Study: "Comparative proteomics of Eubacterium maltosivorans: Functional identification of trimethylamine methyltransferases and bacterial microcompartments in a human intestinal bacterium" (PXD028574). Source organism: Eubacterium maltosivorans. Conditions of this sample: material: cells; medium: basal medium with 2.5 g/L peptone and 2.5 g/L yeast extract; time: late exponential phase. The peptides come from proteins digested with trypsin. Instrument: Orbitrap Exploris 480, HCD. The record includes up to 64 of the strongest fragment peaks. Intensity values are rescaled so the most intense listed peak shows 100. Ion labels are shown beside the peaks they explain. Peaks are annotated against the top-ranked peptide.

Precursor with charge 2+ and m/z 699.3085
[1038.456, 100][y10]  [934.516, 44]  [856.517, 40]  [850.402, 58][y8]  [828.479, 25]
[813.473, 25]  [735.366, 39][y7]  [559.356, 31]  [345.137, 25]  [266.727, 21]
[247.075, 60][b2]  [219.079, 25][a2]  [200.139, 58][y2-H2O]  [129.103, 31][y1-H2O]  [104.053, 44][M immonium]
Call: MDIGMDTGDMLAK
Assignment confidence: 90%
Mods: none; Mass error: -0.9 ppm; Taxon: Eubacterium maltosivorans; Residues whose order the peaks leave open: M1-D2, G4-M5, T7-K13